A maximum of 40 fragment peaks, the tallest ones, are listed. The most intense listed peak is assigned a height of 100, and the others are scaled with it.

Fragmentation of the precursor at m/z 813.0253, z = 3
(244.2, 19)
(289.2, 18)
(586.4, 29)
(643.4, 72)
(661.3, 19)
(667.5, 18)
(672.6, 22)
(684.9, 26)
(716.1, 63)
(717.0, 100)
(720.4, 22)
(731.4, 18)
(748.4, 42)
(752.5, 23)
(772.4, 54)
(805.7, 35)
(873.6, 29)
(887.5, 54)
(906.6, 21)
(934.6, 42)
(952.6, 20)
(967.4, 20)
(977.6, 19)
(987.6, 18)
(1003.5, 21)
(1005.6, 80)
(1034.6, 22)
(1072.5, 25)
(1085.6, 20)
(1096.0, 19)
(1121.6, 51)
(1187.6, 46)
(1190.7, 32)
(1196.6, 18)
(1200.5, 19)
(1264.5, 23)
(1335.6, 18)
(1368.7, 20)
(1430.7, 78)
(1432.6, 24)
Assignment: KYDLEVWAPADDM[Oxidation]DEGPAEGGR
Assignment confidence: firm
Could also be: none close
Mods: oxidation on M13
Calculated monoisotopic mass: 2436.0540 Da
Intensity explained: 55%
Backbone bonds with an ion: 11 of 21
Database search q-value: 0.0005
Measured neutral mass: 2436.054 Da
Ions assigned:
(244.2, 19) unknown
(289.2, 18) y3
(586.4, 29) y6
(643.4, 72) y7
(661.3, 19) unknown
(667.5, 18) unknown
(672.6, 22) unknown
(684.9, 26) unknown
(716.1, 63) unknown
(717.0, 100) y14^2
(720.4, 22) a6
(731.4, 18) b6-NH3
(748.4, 42) b6
(752.5, 23) y15^2
(772.4, 54) y8
(805.7, 35) unknown
(873.6, 29) unknown
(887.5, 54) y9
(906.6, 21) a7
(934.6, 42) b7
(952.6, 20) unknown
(967.4, 20) unknown
(977.6, 19) a8
(987.6, 18) b8-H2O
(1003.5, 21) unknown
(1005.6, 80) b8
(1034.6, 22) y10
(1072.5, 25) unknown
(1085.6, 20) b9-NH3
(1096.0, 19) unknown
(1121.6, 51) unknown
(1187.6, 46) unknown
(1190.7, 32) unknown
(1196.6, 18) unknown
(1200.5, 19) unknown
(1264.5, 23) y12
(1335.6, 18) y13
(1368.7, 20) unknown
(1430.7, 78) unknown
(1432.6, 24) y14

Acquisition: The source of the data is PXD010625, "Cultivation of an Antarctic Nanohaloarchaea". Cell pellet bead-beaten in RIPA buffer; proteins separated on 3-8% Tris-acetate gel, silver-stained, sliced by size range, reduced, alkylated, trypsin-digested in gel; nanoLC-MS/MS on Orbitrap Fusion Lumos. Experimental condition: run type: fraction series; organism: Candidatus Nanohaloarchaeum antarcticus with Halorubrum lacusprofundi (enrichment co-culture); material: cells (whole cell protein extract); extract: SDS-PAGE gel slice, in-gel trypsin digest; fraction: gel slice 52-95 kDa. The proteins underwent trypsin digestion. MS/MS acquired on Orbitrap Fusion Lumos. Fragment m/z values are accurate only to about 0.5.